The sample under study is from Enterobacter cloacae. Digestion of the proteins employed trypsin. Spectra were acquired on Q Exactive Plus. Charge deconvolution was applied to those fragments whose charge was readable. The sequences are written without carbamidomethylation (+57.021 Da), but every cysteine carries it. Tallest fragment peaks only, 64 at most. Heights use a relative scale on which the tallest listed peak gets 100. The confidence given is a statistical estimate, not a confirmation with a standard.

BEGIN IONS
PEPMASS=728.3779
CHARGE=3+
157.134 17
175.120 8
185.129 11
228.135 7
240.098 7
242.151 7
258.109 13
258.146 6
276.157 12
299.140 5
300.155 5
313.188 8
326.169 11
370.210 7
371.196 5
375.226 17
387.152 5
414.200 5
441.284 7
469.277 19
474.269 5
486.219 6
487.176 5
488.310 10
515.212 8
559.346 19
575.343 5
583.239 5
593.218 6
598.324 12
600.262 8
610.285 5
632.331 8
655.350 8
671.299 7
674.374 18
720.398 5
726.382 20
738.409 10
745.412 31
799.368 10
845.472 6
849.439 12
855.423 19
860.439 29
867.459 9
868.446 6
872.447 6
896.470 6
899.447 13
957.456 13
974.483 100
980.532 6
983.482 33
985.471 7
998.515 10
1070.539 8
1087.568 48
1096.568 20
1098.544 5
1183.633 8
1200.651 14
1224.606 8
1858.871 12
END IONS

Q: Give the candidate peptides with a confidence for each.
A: ALQGVEGAEQLLNDADALVEK
Match confidence: 0.99
Next best: none close

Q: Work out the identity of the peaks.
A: 276.157 (y2), 375.226 (y3), 488.310 (y4), 559.346 (y5), 674.374 (y6), 745.412 (y7), 860.439 (y8), 974.483 (y9), 1087.568 (y10), 1200.651 (y11), 185.129 (b2), 313.188 (b3), 370.210 (b4), 469.277 (b5), 598.324 (b6), 726.382 (b8), 855.423 (b9), 983.482 (b10), 1096.568 (b11), 258.146 (y2-H2O), 957.456 (y9-NH3), 1070.539 (y10-NH3), 1183.633 (y11-NH3), 157.134 (a2), 441.284 (a5), 228.135 (LN internal), 240.098 (EQ-H2O internal), 242.151 (LQ internal), 258.109 (EQ internal), 300.155 (DAL internal), 371.196 (EQL internal), 387.152 (EGAE internal), 414.200 (QGVE internal)

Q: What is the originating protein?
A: Pyruvate-flavodoxin oxidoreductase (nifJ, A0A7H8UJY2), residues 935 to 955.

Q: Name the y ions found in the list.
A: y2, y3, y4, y5, y6, y7, y8, y9, y10 and y11.

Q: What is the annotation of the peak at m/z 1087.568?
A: That peak, m/z 1087.568, is y10: the last 10 residues (LNDADALVEK), charge 1+.

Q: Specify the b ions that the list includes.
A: b2, b3, b4, b5, b6, b8, b9, b10 and b11.